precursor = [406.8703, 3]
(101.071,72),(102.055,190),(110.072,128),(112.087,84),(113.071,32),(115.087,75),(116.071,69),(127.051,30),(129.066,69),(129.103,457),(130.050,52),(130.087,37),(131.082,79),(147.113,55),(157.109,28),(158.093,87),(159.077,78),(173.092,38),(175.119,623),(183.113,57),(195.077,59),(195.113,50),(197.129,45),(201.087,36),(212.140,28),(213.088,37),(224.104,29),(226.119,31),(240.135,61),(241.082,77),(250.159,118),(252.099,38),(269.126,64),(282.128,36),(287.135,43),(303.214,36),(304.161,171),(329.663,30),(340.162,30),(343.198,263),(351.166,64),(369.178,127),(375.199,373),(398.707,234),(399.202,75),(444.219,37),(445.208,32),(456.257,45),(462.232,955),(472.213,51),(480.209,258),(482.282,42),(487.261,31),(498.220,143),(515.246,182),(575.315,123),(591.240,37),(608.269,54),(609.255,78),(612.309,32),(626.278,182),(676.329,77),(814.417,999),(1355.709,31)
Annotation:
175.12  y1
304.16  y2
375.20  y3
462.23  y4
575.32  y5
157.11  y1-18
158.09  y1-17
287.14  y2-17
444.22  y4-18
445.21  y4-17
241.08  b2-18
369.18  b3-18
498.22  b4-18
626.28  b5-18
102.06  a1
131.08  int(SA-28)
159.08  int(SA)
173.09  int(AE-28)
201.09  int(AE)
515.25  int(EKEQ)
101.07  Imm-Q
112.09  Imm-R-17
Sequence: EEKEQLSAER, very strong, 99%
PTMs: none; Precursor error: +0.2 ppm; Matched intensity: 48%; Backbone bonds with an ion: 5 of 9; From protein: Structural maintenance of chromosomes protein 3 (SMC3, Q9UQE7); Organism: Homo sapiens; Order taken from the database: E1-Q5

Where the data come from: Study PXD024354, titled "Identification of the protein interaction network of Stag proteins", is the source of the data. The sample derives from Homo sapiens. Experimental condition: strain: HCT116 RAD21-mAID-mClover OsTIR1; material: chromatin-bound protein immunoprecipitate. The protein sample was treated with trypsin for digestion. Measurements were performed with Q Exactive as the instrument. Fragment m/z values are singly charged equivalents where a charge could be assigned, and as recorded otherwise.